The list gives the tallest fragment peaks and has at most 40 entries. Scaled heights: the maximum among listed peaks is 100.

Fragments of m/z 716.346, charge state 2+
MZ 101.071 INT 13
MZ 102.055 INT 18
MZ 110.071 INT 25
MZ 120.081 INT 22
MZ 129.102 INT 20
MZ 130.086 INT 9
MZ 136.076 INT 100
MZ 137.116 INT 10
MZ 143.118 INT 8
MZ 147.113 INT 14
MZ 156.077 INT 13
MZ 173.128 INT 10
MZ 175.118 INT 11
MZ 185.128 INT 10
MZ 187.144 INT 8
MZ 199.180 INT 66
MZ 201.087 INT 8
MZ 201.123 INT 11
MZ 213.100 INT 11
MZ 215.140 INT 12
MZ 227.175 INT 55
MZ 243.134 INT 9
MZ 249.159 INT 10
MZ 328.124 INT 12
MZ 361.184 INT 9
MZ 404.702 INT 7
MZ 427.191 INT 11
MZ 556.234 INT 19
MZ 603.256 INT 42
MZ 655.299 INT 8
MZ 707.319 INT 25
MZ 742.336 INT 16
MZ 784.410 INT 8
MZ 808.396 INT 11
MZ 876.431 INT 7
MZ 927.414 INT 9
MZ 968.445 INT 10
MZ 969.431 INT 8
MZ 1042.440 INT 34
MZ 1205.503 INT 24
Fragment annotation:
  156.077 y(1)
  213.100 y(2)
  328.124 y(3)
  427.191 y(4)
  556.234 y(5)
  655.299 y(6)
  742.336 y(7)
  927.414 y(9)
  1042.440 y(10)
  1205.503 y(11)
  603.256 y(11)^2
  227.175 b(2)
  199.180 a(2)
  101.071 imm. Q
  102.055 imm. E
  110.071 imm. H
  136.076 imm. Y
Possible identities:
* ILYN[Deamidated]GQSVEVDGH [very high, 99%]
Calculated mass: 1430.6678 Da; Explained intensity: 65%; Protein: Receptor-type tyrosine-protein phosphatase F (PTPRF, P10586); Position in protein: 1046-1058; Order taken from the database: G5-Q6

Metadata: Sample: Homo sapiens. The sample: material: breast tumour tissue (FFPE) spiked with super-SILAC mix. MS2 fragmentation method: HCD.